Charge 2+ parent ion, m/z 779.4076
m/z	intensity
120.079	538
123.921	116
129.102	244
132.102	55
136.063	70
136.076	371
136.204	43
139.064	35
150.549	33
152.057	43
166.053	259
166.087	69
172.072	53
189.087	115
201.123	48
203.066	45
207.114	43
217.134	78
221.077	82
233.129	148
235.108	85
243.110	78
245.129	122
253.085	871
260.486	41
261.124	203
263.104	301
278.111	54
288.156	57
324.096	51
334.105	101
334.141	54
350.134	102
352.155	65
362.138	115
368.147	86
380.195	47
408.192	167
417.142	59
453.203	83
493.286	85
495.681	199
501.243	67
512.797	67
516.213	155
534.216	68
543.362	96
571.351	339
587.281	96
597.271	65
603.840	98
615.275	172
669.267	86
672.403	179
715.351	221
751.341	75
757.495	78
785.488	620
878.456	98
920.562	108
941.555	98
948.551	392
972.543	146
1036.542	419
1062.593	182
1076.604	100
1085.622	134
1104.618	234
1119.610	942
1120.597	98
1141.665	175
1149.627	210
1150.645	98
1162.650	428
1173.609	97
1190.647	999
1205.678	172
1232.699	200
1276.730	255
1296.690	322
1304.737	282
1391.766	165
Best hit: RSTIITLYNGAFDS (prob. 0.99)
Mods: none | Calculated mass: 1556.7835 Da | Mass error: +11.0 ppm | Order not fixed by the main ion series: R1-I5, D13-S14
Annotated peaks: 221.077 = y2; 368.147 = y3; 571.351 = b5; 672.403 = b6; 785.488 = b7; 948.551 = b8; 1062.593 = b9; 1119.610 = b10; 1190.647 = b11; 203.066 = y2-18; 350.134 = y3-18; 543.362 = a5; 757.495 = a7; 920.562 = a8; 1162.650 = a11; 243.110 = int. NGA; 334.141 = int. AFD; 120.079 = immonium F; 136.076 = immonium Y

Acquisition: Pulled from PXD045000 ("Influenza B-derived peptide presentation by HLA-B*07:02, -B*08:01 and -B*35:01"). The biological source of the sample is Homo sapiens. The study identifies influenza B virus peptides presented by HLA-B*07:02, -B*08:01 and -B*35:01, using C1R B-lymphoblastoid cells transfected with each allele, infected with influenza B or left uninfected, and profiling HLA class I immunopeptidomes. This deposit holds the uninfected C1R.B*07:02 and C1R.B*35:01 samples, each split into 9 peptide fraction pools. Sample conditions: strain: C1R.B*35:01; material: B-lymphoblastoid cells; genotype: transfected with HLA-B*35:01; treatment: uninfected; extract: HLA class I peptides immunopurified with W6/32 antibody; fraction: pool 7. No protease digestion was performed before the peptides were measured. The instrument used was Q Exactive.